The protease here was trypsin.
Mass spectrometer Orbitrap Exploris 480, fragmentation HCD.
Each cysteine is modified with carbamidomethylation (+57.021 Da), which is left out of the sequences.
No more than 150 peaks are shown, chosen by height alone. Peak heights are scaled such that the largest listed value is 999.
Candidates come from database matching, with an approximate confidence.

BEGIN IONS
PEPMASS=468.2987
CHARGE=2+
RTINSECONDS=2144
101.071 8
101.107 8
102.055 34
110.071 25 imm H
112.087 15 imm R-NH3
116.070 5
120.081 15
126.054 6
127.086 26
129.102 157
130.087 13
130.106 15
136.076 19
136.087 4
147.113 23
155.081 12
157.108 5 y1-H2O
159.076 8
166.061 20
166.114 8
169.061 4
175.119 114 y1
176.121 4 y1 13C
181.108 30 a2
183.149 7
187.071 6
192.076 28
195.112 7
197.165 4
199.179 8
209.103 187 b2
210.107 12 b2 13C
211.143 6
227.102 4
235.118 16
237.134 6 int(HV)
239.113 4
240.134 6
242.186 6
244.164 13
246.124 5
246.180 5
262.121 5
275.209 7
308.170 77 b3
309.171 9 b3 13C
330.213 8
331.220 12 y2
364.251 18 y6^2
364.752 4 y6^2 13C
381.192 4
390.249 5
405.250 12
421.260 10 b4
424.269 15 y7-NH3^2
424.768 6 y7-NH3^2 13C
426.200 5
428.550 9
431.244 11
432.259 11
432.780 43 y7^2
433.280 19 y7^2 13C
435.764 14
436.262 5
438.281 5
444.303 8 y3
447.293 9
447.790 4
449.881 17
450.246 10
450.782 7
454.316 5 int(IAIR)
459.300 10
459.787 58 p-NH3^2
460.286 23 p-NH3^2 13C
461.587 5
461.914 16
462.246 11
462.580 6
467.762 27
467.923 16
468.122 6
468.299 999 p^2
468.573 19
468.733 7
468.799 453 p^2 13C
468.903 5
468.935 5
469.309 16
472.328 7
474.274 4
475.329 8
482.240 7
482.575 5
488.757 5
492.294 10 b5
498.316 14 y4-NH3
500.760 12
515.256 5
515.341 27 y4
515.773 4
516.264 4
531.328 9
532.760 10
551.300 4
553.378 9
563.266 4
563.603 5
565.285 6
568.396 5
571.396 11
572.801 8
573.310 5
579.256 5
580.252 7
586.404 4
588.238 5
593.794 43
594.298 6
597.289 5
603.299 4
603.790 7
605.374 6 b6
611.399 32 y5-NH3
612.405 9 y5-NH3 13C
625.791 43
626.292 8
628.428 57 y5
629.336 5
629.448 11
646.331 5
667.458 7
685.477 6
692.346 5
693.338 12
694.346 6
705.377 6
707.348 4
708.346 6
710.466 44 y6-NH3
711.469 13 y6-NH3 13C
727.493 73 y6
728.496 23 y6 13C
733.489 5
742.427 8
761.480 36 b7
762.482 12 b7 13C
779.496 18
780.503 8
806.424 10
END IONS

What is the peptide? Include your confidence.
{"AHVIAIRR": "99%"}

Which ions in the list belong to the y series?
y1, y2, y3, y4, y5, y6 and y7.

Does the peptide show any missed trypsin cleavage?
1, after R7.

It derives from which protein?
UDP-glucose 4-epimerase (BT_0623, Q8AA42, Bacteroides thetaiotaomicron), residues 245 to 252 (not unique: other genes encoding it, 6).